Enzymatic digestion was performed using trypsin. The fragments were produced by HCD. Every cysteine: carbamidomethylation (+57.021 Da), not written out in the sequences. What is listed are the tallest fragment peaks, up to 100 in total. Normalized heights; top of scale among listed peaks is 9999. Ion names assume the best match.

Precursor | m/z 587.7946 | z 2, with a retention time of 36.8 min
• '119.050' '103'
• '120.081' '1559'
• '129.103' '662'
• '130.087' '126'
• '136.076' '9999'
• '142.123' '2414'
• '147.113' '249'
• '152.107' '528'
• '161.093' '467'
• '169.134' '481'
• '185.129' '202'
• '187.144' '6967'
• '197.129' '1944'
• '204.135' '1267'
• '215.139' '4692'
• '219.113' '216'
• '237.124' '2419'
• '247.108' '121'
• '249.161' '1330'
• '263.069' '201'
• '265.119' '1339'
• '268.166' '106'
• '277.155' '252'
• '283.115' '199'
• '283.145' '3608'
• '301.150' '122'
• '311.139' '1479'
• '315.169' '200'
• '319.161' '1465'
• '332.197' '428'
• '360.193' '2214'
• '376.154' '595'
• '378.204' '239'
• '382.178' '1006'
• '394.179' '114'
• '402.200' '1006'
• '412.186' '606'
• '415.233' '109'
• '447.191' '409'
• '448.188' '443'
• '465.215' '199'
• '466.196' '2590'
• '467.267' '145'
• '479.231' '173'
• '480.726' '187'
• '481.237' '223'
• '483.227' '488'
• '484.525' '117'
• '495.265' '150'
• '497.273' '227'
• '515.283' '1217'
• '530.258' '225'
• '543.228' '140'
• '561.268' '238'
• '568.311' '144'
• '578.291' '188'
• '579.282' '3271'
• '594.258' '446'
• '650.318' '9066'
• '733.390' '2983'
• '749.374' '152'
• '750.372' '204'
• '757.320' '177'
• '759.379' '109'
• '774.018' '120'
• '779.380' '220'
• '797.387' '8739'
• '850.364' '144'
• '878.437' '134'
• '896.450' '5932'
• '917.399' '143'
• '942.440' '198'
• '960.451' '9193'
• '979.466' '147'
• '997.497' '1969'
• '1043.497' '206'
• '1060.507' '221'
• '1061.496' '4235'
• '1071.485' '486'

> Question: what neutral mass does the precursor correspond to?
A neutral mass of 1173.575 Da follows from (m/z − 1.00728) × 2.

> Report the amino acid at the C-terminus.
Lysine, i.e. K.

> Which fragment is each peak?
{"y1 +K": 147.113, "y2 +G": 204.135, "y3 +D": 319.161, "y4 +M[Oxidation]": 466.196, "y5 +L": 579.282, "y6 +A": 650.318, "y7 +F": 797.387, "y8 +Y": 960.451, "y8²⁺": 480.726, "y9 +T": 1061.496, "b2 +IT": 215.139, "b3 +Y": 378.204, "y1-H2O": 129.103, "y1-NH3": 130.087, "y3-H2O": 301.150, "y4-CH4SO": 402.200, "y4-H2O": 448.188, "y5-CH4SO": 515.283, "y5-H2O": 561.268, "y7-CH4SO": 733.390, "y7-H2O": 779.380, "y8-CH4SO": 896.450, "y8-H2O": 942.440, "y9-CH4SO": 997.497, "y9-H2O": 1043.497, "b2-H2O": 197.129, "b3-H2O": 360.193, "a2": 187.144, "internal-AL": 185.129, "internal-FA": 219.113, "internal-TY-CO": 237.124, "internal-TY-H2O": 247.108, "internal-M[Oxidation]D": 263.069, "internal-TY": 265.119, "internal-YF-CO": 283.145, "internal-YF": 311.139, "internal-FAL": 332.197, "internal-LM[Oxidation]D": 376.154, "internal-YFA": 382.178, "internal-TYF-H2O": 394.179, "internal-TYF": 412.186, "internal-ALM[Oxidation]D": 447.191, "internal-FALM[Oxidation]": 479.231, "internal-TYFA": 483.227, "imm(F)": 120.081, "imm(Y)": 136.076}

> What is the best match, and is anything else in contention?
1) ITYFALM[Oxidation]DGK - 99%

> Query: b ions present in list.
b2 and b3.